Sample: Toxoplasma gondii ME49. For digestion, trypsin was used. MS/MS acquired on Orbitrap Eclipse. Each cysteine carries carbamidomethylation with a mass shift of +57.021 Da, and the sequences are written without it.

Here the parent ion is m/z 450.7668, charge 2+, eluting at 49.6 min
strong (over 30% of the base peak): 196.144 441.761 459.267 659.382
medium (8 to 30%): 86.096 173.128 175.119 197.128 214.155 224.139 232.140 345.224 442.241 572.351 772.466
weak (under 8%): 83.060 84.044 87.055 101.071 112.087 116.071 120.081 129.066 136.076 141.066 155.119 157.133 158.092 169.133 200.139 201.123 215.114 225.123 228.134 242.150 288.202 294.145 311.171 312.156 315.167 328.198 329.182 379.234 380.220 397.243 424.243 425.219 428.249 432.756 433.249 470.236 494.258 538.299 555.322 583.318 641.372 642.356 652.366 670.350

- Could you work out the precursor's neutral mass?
  (m/z − 1.00728) × 2 = 899.519 Da.

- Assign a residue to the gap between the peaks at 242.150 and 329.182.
  The residue mass of serine (S) is 87.032, which matches the gap of 87.032.

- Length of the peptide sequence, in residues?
  Peptide length = 8 residues.

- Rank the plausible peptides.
  - QLSLNLGR (prob. 99%)

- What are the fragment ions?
  84.044 is imm. Q-NH3, 86.096 is imm. L/I, 87.055 is imm. N, 101.071 is a1, 112.087 is imm. R-NH3, 158.092 is y1-NH3, 173.128 is int LS-CO, 175.119 is y1, 200.139 is int LN-CO, 201.123 is int LS, 214.155 is a2, 215.114 is y2-NH3, 224.139 is b2-H2O, 225.123 is b2-NH3, 228.134 is int LN, 232.140 is y2, 242.150 is b2, 311.171 is b3-H2O, 312.156 is b3-NH3, 315.167 is int SLN, 328.198 is y3-NH3, 329.182 is b3, 345.224 is y3, 428.249 is int LSLN, 441.761 is prec-H2O++, 442.241 is y4-NH3, 459.267 is y4, 538.299 is b5-H2O, 555.322 is y5-NH3, 572.351 is y5, 641.372 is y6-H2O, 642.356 is y6-NH3, 652.366 is b6-NH3, 659.382 is y6, 772.466 is y7